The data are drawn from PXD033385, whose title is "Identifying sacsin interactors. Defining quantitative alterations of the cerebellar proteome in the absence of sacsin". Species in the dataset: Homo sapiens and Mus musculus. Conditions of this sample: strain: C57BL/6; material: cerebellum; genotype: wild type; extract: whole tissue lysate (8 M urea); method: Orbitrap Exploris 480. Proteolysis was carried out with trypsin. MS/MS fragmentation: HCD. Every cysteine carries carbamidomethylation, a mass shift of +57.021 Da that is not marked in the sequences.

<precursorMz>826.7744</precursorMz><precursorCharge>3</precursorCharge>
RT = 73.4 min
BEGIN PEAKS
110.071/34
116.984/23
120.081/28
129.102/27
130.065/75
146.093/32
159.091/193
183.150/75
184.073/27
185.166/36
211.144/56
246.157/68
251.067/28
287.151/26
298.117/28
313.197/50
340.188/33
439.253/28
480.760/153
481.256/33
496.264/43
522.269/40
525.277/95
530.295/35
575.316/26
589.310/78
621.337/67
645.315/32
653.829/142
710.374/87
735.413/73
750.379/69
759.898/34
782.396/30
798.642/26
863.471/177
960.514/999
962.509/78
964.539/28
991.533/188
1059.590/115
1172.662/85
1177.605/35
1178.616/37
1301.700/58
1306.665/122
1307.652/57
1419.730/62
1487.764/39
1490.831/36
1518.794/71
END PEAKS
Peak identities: 246.157 -> y2 | 522.269 -> y4 | 621.337 -> y5 | 750.379 -> y6 | 960.514 -> y8 | 480.760 -> y8++ | 1059.590 -> y9 | 530.295 -> y9++ | 1172.662 -> y10 | 1301.700 -> y11 | 1487.764 -> y12 | 313.197 -> b3 | 525.277 -> b5 | 735.413 -> b7 | 863.471 -> b8 | 991.533 -> b9 | 496.264 -> b9++ | 1177.605 -> b10 | 589.310 -> b10++ | 1306.665 -> b11 | 653.829 -> b11++ | 1419.730 -> b12 | 710.374 -> b12++ | 1518.794 -> b13 | 759.898 -> b13++ | 645.315 -> b11-NH3++ | 129.102 -> a2 | 183.150 -> int PL-CO | 211.144 -> int PL | 340.188 -> int PIE | 439.253 -> int ELVP | 120.081 -> imm. F | 159.091 -> imm. W | 1178.616 -> b10 iso1
Best match: GVRPDPLQQWELVPIEVFEAR
P(correct): 0.99
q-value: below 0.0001
Protein match: Myotubularin-related protein 5 (Sbf1, Q6ZPE2)
Residues: 1337-1357
Order not fixed by the main ion series: G1-R3, P4-D5, P6-L7, P14-I15, F18-E19, A20-R21